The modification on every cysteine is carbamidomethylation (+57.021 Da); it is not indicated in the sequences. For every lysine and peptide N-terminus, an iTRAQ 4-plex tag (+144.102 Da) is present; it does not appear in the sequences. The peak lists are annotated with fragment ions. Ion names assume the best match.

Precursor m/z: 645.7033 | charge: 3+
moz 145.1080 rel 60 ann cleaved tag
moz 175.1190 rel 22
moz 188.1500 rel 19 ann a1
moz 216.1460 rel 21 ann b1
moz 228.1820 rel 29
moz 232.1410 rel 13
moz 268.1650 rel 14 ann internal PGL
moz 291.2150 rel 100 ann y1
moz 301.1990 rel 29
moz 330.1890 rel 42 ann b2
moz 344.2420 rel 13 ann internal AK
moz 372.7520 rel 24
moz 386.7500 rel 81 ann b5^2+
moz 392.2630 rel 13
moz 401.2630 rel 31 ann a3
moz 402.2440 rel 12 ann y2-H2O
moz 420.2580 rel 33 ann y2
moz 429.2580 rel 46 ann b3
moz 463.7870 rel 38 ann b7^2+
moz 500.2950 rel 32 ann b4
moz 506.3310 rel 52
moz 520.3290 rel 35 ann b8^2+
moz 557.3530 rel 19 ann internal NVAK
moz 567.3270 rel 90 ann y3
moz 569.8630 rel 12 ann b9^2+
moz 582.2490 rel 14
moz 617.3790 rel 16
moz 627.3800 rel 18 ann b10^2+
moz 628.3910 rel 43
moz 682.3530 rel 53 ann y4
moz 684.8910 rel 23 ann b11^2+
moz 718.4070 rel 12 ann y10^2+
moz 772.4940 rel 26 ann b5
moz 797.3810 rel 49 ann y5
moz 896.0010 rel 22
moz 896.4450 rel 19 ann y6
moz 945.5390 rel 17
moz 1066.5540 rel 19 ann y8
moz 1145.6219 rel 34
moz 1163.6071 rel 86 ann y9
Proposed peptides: {"ANVAKPGLVDDFEK": 0.99}
Mods: only the fixed ones
Formula: C79[13C]9H143N20[15N]3O25
Cleavages seen: 13 of 13
Protein's organism: Mus musculus

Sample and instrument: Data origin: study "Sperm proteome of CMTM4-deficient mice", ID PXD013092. Source species: Mus musculus. Conditions of this sample: material: sperm; itraq mix: Cmtm4 knockout and wild type. Enzyme: trypsin. The spectra were recorded on Q Exactive.